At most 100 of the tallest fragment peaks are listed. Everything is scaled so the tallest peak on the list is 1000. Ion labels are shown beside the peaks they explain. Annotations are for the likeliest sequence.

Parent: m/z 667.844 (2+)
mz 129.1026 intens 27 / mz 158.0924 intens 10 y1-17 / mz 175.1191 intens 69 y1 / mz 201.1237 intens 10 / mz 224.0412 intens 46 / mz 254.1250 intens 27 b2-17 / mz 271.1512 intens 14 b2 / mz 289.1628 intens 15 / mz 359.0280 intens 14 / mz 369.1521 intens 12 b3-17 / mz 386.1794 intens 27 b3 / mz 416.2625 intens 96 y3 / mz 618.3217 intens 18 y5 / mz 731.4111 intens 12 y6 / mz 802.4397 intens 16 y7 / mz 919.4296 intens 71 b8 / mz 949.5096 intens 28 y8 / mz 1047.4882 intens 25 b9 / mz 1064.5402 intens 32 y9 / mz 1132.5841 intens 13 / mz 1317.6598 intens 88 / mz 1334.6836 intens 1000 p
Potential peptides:
#1 NRDFALSDQIR	confident, 99%
Modified residues: none; Chemical formula: C56H91N19O19; Share of listed intensity explained: 87%; Bonds covered: 8 of 10; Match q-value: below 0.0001; Protein: Cysteine--tRNA ligase (cysS, Q06752); Residues: 433-443; Organism: Bacillus subtilis

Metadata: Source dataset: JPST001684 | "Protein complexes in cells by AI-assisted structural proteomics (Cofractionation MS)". Taxonomy: Bacillus subtilis subsp. subtilis str. 168. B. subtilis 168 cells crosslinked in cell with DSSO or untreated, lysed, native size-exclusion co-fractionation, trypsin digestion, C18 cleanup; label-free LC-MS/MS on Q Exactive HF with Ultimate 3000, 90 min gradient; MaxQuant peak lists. Recorded for this sample: strain: 168. Digest: trypsin.